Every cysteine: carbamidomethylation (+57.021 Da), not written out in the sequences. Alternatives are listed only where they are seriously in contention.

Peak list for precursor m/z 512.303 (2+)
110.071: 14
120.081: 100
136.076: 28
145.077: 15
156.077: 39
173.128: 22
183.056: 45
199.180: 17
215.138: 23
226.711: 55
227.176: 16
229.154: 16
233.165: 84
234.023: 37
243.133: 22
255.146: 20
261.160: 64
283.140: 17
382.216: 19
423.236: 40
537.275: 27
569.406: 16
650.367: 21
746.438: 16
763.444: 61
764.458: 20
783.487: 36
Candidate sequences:
* FLLLNPAVH 0.99
PTMs: none
Calculated monoisotopic mass: 1022.5913 Da
Matched intensity: 58%
Cleavages seen: 6 of 8
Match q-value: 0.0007
Neutral mass: 1022.591 Da
Peptide ends: one end was not made by the enzyme
Order taken from the database: F1-L2, P6-A7
Labelled peaks:
- imm(H), 110.071
- imm(F), 120.081
- y1, 156.077
- int LL-CO, 199.180
- int LL, 227.176
- a2, 233.165
- y2, 255.146
- b2, 261.160
- int NPA, 283.140
- y4, 423.236
- y5, 537.275
- y6, 650.367
- y7, 763.444

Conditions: The material is from Homo sapiens. The sample: material: cell lysate immunoprecipitate; genotype: USP20-Flag overexpression; treatment: anti-Flag (USP20-Flag) pull-down. Cleaved with trypsin. Data were collected on Orbitrap Exploris 480. Where isotope peaks gave a fragment's charge, it was converted to its singly charged m/z.